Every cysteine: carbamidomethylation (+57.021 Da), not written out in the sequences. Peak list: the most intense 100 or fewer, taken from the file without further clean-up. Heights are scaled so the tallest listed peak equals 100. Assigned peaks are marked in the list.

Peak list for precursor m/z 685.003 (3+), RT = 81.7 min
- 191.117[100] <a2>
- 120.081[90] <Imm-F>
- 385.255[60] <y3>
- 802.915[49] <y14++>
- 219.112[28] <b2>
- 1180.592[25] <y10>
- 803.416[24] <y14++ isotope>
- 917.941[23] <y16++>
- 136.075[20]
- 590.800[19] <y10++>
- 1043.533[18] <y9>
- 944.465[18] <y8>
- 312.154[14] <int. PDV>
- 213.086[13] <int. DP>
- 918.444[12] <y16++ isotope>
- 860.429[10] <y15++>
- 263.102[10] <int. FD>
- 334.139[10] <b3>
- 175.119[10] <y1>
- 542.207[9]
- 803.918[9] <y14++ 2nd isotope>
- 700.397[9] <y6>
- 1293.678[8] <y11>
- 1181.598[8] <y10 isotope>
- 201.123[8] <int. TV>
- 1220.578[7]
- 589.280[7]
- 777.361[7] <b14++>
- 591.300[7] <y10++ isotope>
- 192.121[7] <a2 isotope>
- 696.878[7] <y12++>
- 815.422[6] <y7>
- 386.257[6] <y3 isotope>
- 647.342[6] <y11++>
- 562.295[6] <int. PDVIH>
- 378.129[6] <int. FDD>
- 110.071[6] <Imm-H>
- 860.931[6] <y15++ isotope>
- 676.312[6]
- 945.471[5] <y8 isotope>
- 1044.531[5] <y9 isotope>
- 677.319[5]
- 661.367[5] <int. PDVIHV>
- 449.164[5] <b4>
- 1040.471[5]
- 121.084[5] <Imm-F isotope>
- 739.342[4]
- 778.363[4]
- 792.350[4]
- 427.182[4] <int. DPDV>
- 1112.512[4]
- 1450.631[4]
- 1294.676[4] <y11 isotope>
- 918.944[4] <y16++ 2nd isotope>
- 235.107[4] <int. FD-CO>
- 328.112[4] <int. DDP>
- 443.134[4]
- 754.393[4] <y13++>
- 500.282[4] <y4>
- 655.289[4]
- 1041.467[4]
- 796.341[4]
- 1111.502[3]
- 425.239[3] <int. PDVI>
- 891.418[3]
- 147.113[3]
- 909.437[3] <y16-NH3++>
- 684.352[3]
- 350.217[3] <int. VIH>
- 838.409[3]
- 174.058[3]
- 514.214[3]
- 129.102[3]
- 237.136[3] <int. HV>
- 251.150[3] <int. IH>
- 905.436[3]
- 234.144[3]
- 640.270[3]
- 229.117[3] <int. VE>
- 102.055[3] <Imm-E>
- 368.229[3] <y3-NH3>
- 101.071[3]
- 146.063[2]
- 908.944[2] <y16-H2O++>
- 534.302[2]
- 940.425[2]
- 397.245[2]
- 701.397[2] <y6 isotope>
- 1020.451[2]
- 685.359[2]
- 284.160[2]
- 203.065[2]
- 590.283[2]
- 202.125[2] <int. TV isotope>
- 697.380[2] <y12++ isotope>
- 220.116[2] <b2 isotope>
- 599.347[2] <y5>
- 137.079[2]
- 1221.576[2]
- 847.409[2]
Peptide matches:
* AFDDPDVIHVEDTVDPIR | very high, 99%
Intensity explained: 82%; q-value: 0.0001

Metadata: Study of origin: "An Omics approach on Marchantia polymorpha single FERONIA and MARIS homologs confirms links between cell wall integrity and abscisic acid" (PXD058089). The sample derives from Marchantia polymorpha. Conditions of this sample: run type: fraction series; material: thallus with rhizoids; pooled conditions: Tak-1, Tak-2, Mpfer-1, Mpmri-1; extract: strong cation exchange fractionation; fraction: SCX fraction 5. Digestion was done with trypsin. MS instrument: Q Exactive Plus | fragmentation: HCD.